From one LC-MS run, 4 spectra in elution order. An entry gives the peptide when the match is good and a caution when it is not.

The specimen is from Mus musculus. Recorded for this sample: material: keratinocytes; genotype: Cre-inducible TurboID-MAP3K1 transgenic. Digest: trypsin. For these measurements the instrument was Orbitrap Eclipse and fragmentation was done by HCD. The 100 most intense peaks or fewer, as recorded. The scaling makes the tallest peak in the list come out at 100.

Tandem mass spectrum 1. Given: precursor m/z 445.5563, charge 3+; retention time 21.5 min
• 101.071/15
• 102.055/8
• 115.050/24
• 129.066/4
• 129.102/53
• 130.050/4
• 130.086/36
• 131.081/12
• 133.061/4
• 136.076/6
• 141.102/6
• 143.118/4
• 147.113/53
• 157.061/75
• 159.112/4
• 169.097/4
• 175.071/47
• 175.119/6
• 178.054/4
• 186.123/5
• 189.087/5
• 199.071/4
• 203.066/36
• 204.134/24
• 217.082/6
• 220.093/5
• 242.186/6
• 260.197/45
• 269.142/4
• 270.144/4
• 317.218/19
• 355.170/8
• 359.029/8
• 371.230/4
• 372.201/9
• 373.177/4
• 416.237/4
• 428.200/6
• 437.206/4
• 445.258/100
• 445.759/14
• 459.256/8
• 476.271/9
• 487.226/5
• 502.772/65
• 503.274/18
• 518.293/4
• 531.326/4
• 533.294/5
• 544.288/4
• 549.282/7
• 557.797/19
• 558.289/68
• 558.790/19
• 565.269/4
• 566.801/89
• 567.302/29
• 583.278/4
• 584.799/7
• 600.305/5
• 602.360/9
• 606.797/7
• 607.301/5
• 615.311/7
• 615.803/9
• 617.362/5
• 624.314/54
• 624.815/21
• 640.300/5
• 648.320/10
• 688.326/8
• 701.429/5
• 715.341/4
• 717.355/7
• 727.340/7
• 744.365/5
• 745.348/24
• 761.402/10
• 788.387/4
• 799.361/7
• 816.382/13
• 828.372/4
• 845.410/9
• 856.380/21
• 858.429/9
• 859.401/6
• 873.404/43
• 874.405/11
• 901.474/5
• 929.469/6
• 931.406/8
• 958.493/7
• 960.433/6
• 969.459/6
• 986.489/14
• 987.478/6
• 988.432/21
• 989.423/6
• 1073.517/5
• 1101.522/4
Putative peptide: SDQSRLD(+57.02)SELK (more likely than not, 65%); or SDQSRLDSE(+57.02)LK (less likely, 5%); or something unlisted (less likely, 30%)
These differ only in where the modification sits.
Labelled peaks for the leading candidate:
imm. Q: 101.071
imm. E: 102.055
y1-H2O: 129.102
y1-NH3: 130.086
y1: 147.113
a2: 175.071
int SE-CO: 189.087
int SE-H2O: 199.071
b2: 203.066
int SE: 217.082
y2-H2O: 242.186
y2: 260.197
y3-H2O: 371.230
y6-H2O++: 372.201
y7++: 459.256
y4: 476.271
int DQSR: 487.226
y8++: 502.772
y8++ 13C: 503.274
y9-H2O++: 557.797
y9-NH3++: 558.289
y9-NH3++ 13C: 558.790
y9++: 566.801
y9++ 13C: 567.302
y10-H2O++: 615.311
y10-NH3++: 615.803
y10++: 624.314
y10++ 13C: 624.815
y5: 648.320
y6: 761.402

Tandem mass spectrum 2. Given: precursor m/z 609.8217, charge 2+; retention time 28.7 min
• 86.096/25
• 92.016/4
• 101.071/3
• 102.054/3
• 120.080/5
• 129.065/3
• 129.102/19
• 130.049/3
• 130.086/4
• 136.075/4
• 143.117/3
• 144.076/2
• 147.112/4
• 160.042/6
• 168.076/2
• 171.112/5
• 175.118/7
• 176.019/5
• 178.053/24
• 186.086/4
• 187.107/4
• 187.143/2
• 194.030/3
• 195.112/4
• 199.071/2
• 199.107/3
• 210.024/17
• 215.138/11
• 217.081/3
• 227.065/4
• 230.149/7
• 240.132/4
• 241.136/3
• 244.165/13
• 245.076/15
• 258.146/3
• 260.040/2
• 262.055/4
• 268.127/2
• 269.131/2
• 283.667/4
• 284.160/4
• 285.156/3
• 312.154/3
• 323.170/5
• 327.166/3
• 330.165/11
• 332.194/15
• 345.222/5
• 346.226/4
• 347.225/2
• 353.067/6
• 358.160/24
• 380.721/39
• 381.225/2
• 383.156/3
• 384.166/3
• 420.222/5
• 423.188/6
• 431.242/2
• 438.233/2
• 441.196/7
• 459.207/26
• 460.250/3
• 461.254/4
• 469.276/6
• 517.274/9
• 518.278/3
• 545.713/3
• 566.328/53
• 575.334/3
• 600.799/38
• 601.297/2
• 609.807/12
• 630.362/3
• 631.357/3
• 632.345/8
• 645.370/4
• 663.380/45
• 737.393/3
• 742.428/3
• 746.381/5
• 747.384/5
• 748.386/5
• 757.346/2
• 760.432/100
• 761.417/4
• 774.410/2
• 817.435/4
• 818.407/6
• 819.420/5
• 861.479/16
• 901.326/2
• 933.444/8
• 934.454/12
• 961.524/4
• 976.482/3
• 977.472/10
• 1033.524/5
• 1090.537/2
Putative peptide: (+27.99)-SEITPPPPQPK (highly likely, 85%); or something unlisted (less likely, 15%)
Monoisotopic mass: 1217.6292 Da
Labelled peaks:
imm. L/I: 86.096
imm. Q: 101.071
imm. E: 102.054
y1-H2O: 129.102
y1-NH3: 130.086
y1: 147.112
int TP-CO: 171.112
int IT-CO: 187.143
int PP: 195.112
int TP: 199.107
int IT: 215.138
a2: 217.081
b2-H2O: 227.065
y2: 244.165
b2: 245.076
y5++: 283.667
int PPQ: 323.170
a3: 330.165
y6++: 332.194
b3: 358.160
y7++: 380.721
y7++ 13C: 381.225
int PPPQ: 420.222
y8++: 431.242
b4-H2O: 441.196
b4: 459.207
y4: 469.276
int PPPPQ: 517.274
int PPPPQ 13C: 518.278
y5: 566.328
y6: 663.380
y7: 760.432
y8: 861.479

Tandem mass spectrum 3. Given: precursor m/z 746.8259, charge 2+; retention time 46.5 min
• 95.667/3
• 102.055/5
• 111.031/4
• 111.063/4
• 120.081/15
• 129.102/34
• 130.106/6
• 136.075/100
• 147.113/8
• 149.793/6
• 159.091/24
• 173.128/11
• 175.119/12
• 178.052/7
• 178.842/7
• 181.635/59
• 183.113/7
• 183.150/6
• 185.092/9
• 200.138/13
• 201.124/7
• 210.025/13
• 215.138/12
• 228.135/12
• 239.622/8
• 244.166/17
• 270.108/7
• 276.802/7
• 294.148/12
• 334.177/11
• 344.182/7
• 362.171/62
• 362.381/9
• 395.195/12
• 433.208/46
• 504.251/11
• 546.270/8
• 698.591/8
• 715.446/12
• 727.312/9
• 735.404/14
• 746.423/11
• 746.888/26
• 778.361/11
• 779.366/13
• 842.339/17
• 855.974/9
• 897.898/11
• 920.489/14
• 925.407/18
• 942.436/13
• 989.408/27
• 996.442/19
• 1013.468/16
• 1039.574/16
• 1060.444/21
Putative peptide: (+27.99)-GLYAAFDC(+57.02)TATM(+15.99)K (highly likely, 90%)
Monoisotopic mass: 1491.6374 Da
Labelled peaks:
imm. F: 120.081
y1-H2O: 129.102
y1-H2O 13C: 130.106
imm. Y: 136.075
y1: 147.113
y2: 294.148
a3: 334.177
b3: 362.171
y3: 395.195
b4: 433.208
b5: 504.251
y6: 727.312
y7: 842.339
y8-CH4SO: 925.407
y8: 989.408
y9-CH4SO: 996.442
y9: 1060.444

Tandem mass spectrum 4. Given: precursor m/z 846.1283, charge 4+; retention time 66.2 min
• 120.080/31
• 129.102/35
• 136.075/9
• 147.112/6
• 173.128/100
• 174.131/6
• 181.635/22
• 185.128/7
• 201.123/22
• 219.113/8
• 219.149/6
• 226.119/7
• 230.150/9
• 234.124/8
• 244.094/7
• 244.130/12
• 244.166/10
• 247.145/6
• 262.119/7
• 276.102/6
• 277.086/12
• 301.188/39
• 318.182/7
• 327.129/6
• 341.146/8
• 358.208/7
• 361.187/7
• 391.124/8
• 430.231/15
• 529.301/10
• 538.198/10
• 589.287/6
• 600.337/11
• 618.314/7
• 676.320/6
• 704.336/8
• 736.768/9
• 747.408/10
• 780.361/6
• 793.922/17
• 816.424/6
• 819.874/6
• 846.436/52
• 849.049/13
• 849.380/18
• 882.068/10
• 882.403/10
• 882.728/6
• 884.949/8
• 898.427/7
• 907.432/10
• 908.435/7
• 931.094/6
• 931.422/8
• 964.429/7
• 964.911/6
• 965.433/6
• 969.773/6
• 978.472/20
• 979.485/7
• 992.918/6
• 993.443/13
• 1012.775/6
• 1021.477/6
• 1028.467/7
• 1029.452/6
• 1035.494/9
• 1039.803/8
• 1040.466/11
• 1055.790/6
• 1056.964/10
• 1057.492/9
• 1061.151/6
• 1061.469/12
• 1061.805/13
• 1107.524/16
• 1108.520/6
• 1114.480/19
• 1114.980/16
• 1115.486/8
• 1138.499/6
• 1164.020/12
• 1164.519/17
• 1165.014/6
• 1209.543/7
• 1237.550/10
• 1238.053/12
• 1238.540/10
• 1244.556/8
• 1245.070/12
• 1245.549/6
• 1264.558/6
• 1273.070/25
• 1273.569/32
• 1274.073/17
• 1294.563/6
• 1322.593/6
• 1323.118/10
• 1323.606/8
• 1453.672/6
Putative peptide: TVM(+15.99)ENFVAFVDKC(+57.02)C(+57.02)AADD(+57.02)KEAC(+57.02)FAVEGPK (about even, 45%); or TVM(+15.99)ENFVAFVDKC(+57.02)C(+57.02)AAD(+57.02)DKEAC(+57.02)FAVEGPK (less likely, 20%); or something unlisted (less likely, 35%)
These differ only in where the modification sits.
Labelled peaks for the leading candidate:
imm. F: 120.080
y1-H2O: 129.102
y1: 147.112
a2: 173.128
a2 13C: 174.131
b2: 201.123
int AF: 219.113
int FV-CO: 219.149
int NF-CO: 234.124
int EN: 244.094
int DK: 244.130
y2: 244.166
int FV: 247.145
int NF: 262.119
int M(+15.99)E: 277.086
y3: 301.188
int FVA: 318.182
int NFV: 361.187
y4: 430.231
y5: 529.301
int M(+15.99)ENF: 538.198
y6: 600.337
y11++: 618.314
y12++: 704.336
y7: 747.408
y22+++: 849.049
y22+++ 13C: 849.380
y23+++: 882.068
y23+++ 13C: 882.403
y8: 907.432
y8 13C: 908.435
y24+++: 931.094
y24+++ 13C: 931.422
y9: 978.472
y17++: 992.918
y18++: 1056.964
y10: 1107.524
y10 13C: 1108.520
y19++: 1114.480
y19++ 13C: 1114.980
y19++ 13C2: 1115.486
y20++: 1164.020
y20++ 13C: 1164.519
y20++ 13C2: 1165.014
y21++: 1237.550
y21++ 13C: 1238.053
y22-NH3++: 1264.558
y22++: 1273.070
y22++ 13C: 1273.569
y22++ 13C2: 1274.073
y23++: 1322.593